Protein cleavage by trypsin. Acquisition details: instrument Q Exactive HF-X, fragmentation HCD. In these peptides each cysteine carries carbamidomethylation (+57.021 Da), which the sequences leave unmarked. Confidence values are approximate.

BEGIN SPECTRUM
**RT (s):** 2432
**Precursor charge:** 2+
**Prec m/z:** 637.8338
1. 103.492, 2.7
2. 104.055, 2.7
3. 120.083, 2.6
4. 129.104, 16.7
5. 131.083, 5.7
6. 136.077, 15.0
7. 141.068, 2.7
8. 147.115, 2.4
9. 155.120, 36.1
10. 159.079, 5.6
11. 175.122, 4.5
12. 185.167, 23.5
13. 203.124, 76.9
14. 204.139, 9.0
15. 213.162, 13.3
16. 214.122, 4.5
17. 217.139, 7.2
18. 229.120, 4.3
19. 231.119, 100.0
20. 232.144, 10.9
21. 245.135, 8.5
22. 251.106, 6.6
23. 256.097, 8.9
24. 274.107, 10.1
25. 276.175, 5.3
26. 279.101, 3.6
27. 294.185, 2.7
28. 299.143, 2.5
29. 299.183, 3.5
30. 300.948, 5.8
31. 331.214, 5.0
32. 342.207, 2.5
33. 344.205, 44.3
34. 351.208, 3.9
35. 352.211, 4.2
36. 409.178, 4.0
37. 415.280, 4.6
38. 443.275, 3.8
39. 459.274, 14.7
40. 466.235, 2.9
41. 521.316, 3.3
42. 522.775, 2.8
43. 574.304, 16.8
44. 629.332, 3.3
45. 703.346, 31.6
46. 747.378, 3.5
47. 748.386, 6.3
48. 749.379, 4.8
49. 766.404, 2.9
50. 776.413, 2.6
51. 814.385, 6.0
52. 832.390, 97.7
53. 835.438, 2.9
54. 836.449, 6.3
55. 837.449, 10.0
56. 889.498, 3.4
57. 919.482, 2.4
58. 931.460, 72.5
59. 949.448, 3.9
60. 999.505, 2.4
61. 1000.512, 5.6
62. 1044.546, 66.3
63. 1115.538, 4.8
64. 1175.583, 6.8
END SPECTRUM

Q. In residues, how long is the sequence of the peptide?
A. The peptide is 11 residues long.

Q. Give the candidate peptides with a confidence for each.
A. VMLVEEDQVGR (prob. 99%)

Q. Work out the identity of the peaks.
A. 231.119: b2, 832.390: y7, 203.124: a2, 931.460: y8, 1044.546: y9, 344.205: b3, 703.346: y6, 185.167: int(LV-CO), 574.304: y5, 459.274: y4, 213.162: int(LV), 232.144: y2, 245.135: int(ML), 217.139: int(ML-CO), 1175.583: y10, 814.385: y7-H2O, 331.214: y3, 415.280: a4, 175.122: y1, 229.120: int(VE), 443.275: b4, 466.235: y8 2+, 522.775: y9 2+, 104.055: immonium M, 342.207: int(LVE)

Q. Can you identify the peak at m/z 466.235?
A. The peak at m/z 466.235 is the ion y8 2+, which here means the last 8 residues (VEEDQVGR), charge 2+.

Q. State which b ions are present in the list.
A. b2, b3 and b4.

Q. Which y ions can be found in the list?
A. y1, y2, y3, y4, y5, y6, y7, y8, y9 and y10.